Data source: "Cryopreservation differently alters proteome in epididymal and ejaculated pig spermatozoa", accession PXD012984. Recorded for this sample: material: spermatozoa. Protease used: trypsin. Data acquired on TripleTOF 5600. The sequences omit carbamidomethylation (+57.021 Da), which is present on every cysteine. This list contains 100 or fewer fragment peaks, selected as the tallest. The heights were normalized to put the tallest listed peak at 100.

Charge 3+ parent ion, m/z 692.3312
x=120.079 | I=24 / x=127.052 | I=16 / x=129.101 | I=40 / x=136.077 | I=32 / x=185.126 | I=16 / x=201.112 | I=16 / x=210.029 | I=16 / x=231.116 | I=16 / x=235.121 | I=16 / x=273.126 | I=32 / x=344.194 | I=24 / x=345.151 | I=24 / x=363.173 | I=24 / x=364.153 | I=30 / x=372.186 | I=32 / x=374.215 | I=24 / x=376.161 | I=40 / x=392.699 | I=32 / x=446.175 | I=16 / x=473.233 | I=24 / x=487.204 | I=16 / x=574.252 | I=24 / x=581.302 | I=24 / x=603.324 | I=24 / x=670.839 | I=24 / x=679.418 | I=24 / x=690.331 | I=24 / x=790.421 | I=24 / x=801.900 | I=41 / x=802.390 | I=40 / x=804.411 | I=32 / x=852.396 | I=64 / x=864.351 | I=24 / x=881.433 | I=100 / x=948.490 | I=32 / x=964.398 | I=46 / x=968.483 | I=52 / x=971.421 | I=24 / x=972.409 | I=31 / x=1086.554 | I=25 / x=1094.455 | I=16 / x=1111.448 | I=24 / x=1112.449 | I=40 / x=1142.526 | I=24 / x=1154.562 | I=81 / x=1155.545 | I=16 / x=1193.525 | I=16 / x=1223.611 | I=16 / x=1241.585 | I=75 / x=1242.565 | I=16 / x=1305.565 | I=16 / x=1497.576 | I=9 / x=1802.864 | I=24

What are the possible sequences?
GSQVTFDVSWSPHCIAQR
ID confidence: 99%

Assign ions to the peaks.
120.079	imm F
127.052	b2-H2O
344.194	a4
364.153	internal-TFD
372.186	b4
374.215	y3
392.699	y6++
473.233	b5
670.839	y11++
852.396	y14++
881.433	y7
968.483	y8
1154.562	y9
1241.585	y10
1802.864	y15

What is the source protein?
Di-N-acetylchitobiase (CTBS, F1SAG3), residues 176 to 193.

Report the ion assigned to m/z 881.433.
m/z 881.433, ion y7, the last 7 residues (PHCIAQR), charge 1+.